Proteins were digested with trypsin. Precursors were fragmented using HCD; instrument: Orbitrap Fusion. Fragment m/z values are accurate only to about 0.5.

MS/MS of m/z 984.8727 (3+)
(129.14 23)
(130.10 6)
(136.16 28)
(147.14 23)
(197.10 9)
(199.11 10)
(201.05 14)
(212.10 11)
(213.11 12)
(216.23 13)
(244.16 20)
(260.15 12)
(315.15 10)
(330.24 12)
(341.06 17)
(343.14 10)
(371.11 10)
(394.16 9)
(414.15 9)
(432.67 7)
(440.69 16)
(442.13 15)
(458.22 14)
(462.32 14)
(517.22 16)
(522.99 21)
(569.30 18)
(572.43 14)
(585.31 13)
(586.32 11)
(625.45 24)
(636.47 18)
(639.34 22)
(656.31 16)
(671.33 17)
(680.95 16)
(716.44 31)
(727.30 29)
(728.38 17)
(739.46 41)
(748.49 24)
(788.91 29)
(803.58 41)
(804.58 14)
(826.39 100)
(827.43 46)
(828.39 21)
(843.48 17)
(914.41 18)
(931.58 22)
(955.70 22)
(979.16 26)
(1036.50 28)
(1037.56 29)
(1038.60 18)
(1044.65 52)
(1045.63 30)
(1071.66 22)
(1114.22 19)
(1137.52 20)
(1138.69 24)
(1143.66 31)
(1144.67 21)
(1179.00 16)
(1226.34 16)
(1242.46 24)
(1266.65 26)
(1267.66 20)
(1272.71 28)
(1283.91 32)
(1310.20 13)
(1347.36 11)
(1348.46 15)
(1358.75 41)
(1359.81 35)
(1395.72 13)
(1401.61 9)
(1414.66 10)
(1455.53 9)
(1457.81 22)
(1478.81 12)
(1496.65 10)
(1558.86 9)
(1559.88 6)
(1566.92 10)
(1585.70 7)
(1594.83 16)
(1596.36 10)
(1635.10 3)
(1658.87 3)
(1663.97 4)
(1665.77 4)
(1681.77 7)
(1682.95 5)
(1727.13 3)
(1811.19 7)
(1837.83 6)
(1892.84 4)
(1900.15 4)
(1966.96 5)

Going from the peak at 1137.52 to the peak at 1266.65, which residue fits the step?
Observed 129.13, residue mass 129.04, matched to glutamate (E).

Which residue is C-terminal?
The residue is lysine (K).

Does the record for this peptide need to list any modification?
Nope.

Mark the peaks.
b8 826.39
y9 1044.65
b8 13C 827.43
b14-H2O++ 739.46
y7 803.58
y12 1358.75
y12 13C 1359.81
y6 716.44
y10 1143.66
y9 13C 1045.63
b7 727.30
b15-H2O++ 788.91
b10 1036.50
b12 1266.65
parent-H2O+++ 979.16
b14++ 748.49
y1-H2O 129.14
y1 147.14
y8 931.58
y13 1457.81
y9++ 522.99
y10 13C 1144.67
b12 13C 1267.66
b11 1137.52
b11++ 569.30
y11++ 636.47
b7 13C 728.38
b15 1594.83
y4 517.22
y7 13C 804.58
y10++ 572.43
b9++ 462.32
y2 260.15
b25++ 1347.36
y14 1558.86
b16 1681.77
y14 13C 1559.88
b16 13C 1682.95
b16-H2O 1663.97

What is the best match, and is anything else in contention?
VALRGDDVPLTEQTVSQVLQSAKEQIK
Estimated probability: 0.99

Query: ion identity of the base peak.
The m/z 826.39 peak is b8, meaning the first 8 residues (VALRGDDV), charge 1+.

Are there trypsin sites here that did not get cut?
2: after R4 and K23.

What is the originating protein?
Coatomer subunit zeta (Copz1, Q801P3), residues 156 to 182; number of other genes with the same peptide: 2.

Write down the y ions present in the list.
y1, y2, y4, y6, y7, y8, y9, y10, y11, y12, y13 and y14.